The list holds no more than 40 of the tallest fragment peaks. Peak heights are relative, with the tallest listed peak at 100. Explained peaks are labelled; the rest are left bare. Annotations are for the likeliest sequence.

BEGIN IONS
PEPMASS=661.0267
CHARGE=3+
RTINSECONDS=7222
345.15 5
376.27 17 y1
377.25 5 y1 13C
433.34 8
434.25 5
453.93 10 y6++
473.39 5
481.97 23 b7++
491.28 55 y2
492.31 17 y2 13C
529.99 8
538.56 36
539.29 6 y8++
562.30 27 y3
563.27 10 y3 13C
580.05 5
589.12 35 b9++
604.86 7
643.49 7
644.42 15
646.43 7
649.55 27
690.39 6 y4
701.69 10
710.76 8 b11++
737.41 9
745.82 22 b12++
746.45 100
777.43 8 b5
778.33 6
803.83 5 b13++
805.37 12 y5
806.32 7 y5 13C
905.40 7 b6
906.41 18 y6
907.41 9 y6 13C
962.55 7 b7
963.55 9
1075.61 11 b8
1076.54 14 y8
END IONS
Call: (tmt)-AFSEIQGLTDQADK(tmt) (almost certain, 99%)
Modifications: a TMT 6/10/11-plex tag on the N-terminus and a TMT 6/10/11-plex tag on K14
Molecular formula: C81[13C]8H143N19[15N]2O29
Matched intensity: 56%
Order not shown by the fragments: A1-I5

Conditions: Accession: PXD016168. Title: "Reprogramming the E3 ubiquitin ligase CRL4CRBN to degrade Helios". Organism(s): Homo sapiens. Sample conditions: run type: fraction series; strain: Jurkat; material: cells; health: T-cell acute lymphoblastic leukemia cell line; time: 4 hours; tmt channels: vehicle (DMSO) x3, ALV1 1 µM, ALV2 1 µM; fraction: 4. For digestion, trypsin was used. Measured on Orbitrap Fusion Lumos (CID). Fragment masses are of low resolution, good to about 0.5 m/z.